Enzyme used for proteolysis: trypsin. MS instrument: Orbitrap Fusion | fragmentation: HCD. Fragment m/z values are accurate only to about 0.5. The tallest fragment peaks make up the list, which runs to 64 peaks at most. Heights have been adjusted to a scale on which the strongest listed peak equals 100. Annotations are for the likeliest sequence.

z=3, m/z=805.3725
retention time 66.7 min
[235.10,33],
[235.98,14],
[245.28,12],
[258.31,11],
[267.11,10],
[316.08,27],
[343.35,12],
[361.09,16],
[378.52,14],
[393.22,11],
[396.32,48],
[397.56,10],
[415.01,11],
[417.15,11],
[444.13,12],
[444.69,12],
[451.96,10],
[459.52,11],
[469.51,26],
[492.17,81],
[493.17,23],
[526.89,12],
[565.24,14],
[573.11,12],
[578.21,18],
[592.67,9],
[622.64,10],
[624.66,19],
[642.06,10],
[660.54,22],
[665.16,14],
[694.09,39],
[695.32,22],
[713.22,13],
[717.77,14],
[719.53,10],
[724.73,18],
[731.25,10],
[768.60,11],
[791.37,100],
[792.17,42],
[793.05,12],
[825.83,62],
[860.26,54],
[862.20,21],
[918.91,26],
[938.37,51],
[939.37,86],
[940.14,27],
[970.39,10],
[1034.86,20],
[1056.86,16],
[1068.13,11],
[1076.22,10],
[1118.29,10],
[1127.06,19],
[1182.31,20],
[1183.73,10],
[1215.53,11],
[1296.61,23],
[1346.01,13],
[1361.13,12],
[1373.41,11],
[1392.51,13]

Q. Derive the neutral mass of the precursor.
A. Neutral mass = 3 × (m/z − 1.00728) = 2413.096 Da.

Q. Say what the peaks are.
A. y7 at 791.37, y4 at 492.17, y14++ at 825.83, y8 at 938.37, y7++ at 396.32, y6 at 694.09, a2 at 235.10, y15++ at 918.91, y11 at 1296.61, y4 M+1 at 493.17, y10 at 1182.31, b5 at 578.21, b11++ at 665.16, y12++ at 713.22, b9 at 1118.29

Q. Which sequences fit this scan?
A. YVDEAWPEKNPFFPSDPYGR
Match confidence: near certain

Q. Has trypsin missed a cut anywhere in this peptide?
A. Missed cleavage count: 1; located after K9.

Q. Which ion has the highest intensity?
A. m/z 791.37 is identified as y7, representing the last 7 residues (PSDPYGR), charge 1+.

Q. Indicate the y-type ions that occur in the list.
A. y4, y6, y7, y8, y10, y11, y12, y14 and y15.